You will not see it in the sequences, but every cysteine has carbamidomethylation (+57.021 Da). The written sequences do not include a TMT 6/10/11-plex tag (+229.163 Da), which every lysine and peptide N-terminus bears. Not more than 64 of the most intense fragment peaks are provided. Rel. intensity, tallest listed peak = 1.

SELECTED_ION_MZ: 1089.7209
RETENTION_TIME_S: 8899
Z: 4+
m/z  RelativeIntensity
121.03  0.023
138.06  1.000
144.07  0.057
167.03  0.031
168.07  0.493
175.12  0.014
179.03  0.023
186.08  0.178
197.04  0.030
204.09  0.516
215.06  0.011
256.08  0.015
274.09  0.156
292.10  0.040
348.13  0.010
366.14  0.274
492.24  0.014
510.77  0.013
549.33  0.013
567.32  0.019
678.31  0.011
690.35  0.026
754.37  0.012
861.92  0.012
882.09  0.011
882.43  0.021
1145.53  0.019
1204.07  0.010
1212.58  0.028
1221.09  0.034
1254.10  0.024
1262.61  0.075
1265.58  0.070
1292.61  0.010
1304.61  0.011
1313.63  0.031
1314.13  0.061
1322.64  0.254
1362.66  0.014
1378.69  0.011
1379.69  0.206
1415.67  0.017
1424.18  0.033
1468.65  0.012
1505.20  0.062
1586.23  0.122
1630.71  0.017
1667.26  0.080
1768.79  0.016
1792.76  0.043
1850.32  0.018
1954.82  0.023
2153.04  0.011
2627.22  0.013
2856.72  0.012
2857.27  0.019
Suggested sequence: YRGTAGNALMDGASQLMGEN(HexNAc4Hex5NeuAc1)R as its M+1 isotope
Match probability: 90%
Chemical formula: C170[13C]4H285N36[15N]O87S2
Calculated mass: 4353.8560 Da
Share of listed intensity explained: 84%
Cleavages seen: 8 of 20
Species: Homo sapiens
Precursor neutral mass: 4354.854 Da (M+1 peak)
Annotated peaks:
  138.06 ox HexNAc fragment
  144.07 ox HexNAc fragment
  168.07 ox HexNAc-2H2O
  175.12 y1
  186.08 ox HexNAc-H2O
  204.09 ox HexNAc
  274.09 ox NeuAc-H2O
  292.10 ox NeuAc
  366.14 ox HexHexNAc
  510.77 b8^2
  549.33 b2
  567.32 b9^2
  690.35 b11^2
  754.37 b13^2
  861.92 b15^2
  882.09 Y1^3
  882.43 Y1^3 iso1
  1221.09 Y0^2
  1322.64 Y1^2
  1362.66 b11-17
  1379.69 b11
  1424.18 Y2^2
  1505.20 Y3^2
  1586.23 Y4^2
  1667.26 Y5^2
  2153.04 b19

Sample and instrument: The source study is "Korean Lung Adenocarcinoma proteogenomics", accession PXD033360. Material from Homo sapiens was analysed. The peptides come from proteins digested with trypsin. The instrument in this experiment was Q Exactive; ions were fragmented by HCD.